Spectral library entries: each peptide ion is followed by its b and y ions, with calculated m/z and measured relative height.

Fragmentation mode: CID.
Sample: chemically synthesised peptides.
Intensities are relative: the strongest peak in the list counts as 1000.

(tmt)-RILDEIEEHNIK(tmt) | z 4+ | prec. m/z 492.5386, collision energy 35
250.181 (20) b2^2
302.205 (20) y3^2
306.723 (20) b3^2
364.237 (440) b4^2
370.734 (100) y4^2
376.276 (750) y1
386.271 (20) b1
428.758 (150) b5^2
435.256 (200) y5^2
455.584 (1000) b9^3
485.300 (40) b6^2
489.360 (110) y2
499.355 (20) b2
527.961 (10) y11^3
531.293 (410) b11^3
549.821 (660) b7^2
556.319 (30) y7^2
603.403 (430) y3
612.439 (100) b3
614.343 (580) b8^2
620.840 (170) y8^2
678.354 (20) y9^2
682.872 (360) b9^2
727.466 (10) b4
739.894 (30) b10^2
740.462 (40) y4
1227.678 (10) b8

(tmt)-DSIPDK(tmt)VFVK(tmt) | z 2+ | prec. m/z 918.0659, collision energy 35
345.197 (90) b1
376.276 (120) y1
432.229 (150) b2
475.344 (60) y2
539.873 (480) y5^2
545.313 (210) b3
557.829 (20) b6^2
607.363 (20) b7^2
622.413 (150) y3
645.913 (440) y7^2
680.897 (100) b8^2
702.455 (40) y8^2
721.481 (60) y4
730.432 (100) b9^2
745.971 (1000) y9^2
757.393 (390) b5
1078.739 (350) y5
1114.651 (50) b6
1193.766 (20) y6
1213.719 (70) b7
1290.819 (470) y7
1360.788 (50) b8
1403.903 (20) y8
1459.856 (120) b9
1490.935 (80) y9

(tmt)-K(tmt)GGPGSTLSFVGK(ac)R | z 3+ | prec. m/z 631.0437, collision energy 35
294.218 (70) b1^2
322.728 (90) b2^2
324.695 (10) y5^2
345.224 (60) y2
351.239 (360) b3^2
368.211 (30) y6^2
399.766 (40) b4^2
402.246 (350) y3
424.753 (10) y7^2
428.276 (280) b5^2
471.792 (430) b6^2
475.277 (20) y8^2
501.314 (370) y4
518.793 (10) y9^2
522.316 (910) b7^2
547.304 (60) y10^2
578.858 (730) b8^2
587.428 (210) b1
595.830 (140) y11^2
622.374 (560) b9^2
644.450 (90) b2
648.383 (380) y5
652.852 (20) y13^2
695.908 (450) b10^2
701.471 (210) b3
735.415 (1000) y6
745.443 (810) b11^2
773.953 (330) b12^2
798.524 (10) b4
848.499 (380) y7
855.545 (30) b5
859.006 (620) b13^2
942.577 (60) b6
949.547 (180) y8
1036.579 (120) y9
1043.625 (30) b7
1093.600 (70) y10
1156.709 (40) b8
1190.653 (100) y11
1243.741 (20) b9
1247.674 (30) y12
1304.696 (90) y13
1390.809 (10) b10

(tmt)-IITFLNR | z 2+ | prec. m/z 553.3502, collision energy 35
175.119 (180) y1
289.162 (40) y2
343.254 (620) b1
402.246 (50) y3
456.338 (350) b2
557.386 (290) b3
650.362 (410) y5
704.454 (670) b4
763.446 (1000) y6
817.539 (550) b5
931.581 (430) b6

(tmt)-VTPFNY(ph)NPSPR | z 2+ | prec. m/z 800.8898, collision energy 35
272.172 (200) y2
329.239 (370) b1
359.204 (30) y3
430.286 (520) b2
456.257 (190) y4
527.339 (10) b3
537.724 (10) y8^2
570.299 (70) y5
586.250 (50) y9^2
636.774 (50) y10^2
674.407 (70) b4
788.450 (60) b5
813.329 (60) y6
927.372 (90) y7
1031.480 (70) b6
1074.440 (150) y8
1145.523 (280) b7
1171.493 (1000) y9
1242.576 (30) b8
1272.541 (390) y10
1329.608 (130) b9
1426.661 (60) b10

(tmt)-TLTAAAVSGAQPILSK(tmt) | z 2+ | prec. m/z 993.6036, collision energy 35
331.218 (70) b1
376.276 (100) y1
444.302 (110) b2
463.308 (210) y2
545.350 (210) b3
576.392 (220) y3
616.387 (280) b4
687.424 (510) b5
689.476 (30) y4
758.461 (760) b6
786.529 (1000) y5
828.498 (10) y15^2
857.529 (840) b7
914.587 (230) y6
944.561 (400) b8
985.624 (80) y7
1001.583 (50) b9
1042.646 (450) y8
1072.620 (310) b10
1129.678 (960) y9
1200.679 (630) b11
1228.746 (420) y10
1297.731 (10) b12
1299.783 (350) y11
1370.820 (280) y12
1410.815 (110) b13
1441.858 (180) y13
1523.899 (100) b14
1542.905 (140) y14
1610.932 (70) b15
1655.989 (60) y15

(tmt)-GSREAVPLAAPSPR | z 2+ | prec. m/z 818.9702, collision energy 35
272.172 (74) y2
287.192 (11) b1
374.224 (43) b2
454.272 (21) y9^2
456.257 (192) y4
463.766 (64) b7^2
489.790 (21) y10^2
520.309 (192) b8^2
527.294 (170) y5
530.325 (202) b3
555.827 (255) b9^2
591.346 (426) b10^2
598.331 (85) y6
632.362 (181) y12^2
639.872 (117) b11^2
659.367 (255) b4
675.878 (74) y13^2
683.388 (362) b12^2
711.415 (32) y7
730.405 (170) b5
731.914 (255) b13^2
808.468 (458) y8
829.473 (351) b6
907.536 (138) y9
978.573 (521) y10
1039.610 (117) b8
1107.616 (362) y11
1110.647 (468) b9
1181.684 (1000) b10
1263.717 (21) y12
1278.737 (32) b11
1365.769 (245) b12
1462.822 (160) b13

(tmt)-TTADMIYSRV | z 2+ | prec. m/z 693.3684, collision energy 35
331.218 (120) b1
361.219 (20) y3
432.266 (50) b2
503.303 (50) b3
524.283 (50) y4
618.330 (1000) b4
634.829 (260) b9^2
637.367 (40) y5
749.370 (230) b5
768.407 (940) y6
862.454 (330) b6
883.434 (60) y7
954.471 (60) y8
1025.517 (120) b7
1055.519 (130) y9
1112.550 (60) b8

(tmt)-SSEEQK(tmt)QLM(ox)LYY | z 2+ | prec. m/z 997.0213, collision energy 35
317.202 (10) b1
404.234 (20) b2
533.277 (70) b3
574.322 (50) b6^2
638.351 (190) b7^2
662.319 (110) b4
694.893 (500) b8^2
768.411 (630) b9^2
790.378 (60) b5
824.953 (670) b10^2
906.484 (1000) b11^2
1147.636 (80) b6
1203.665 (40) y7
1275.694 (80) b7
1331.723 (60) y8
1388.779 (90) b8
1460.766 (40) y9
1535.814 (20) b9
1589.808 (10) y10
1676.840 (20) y11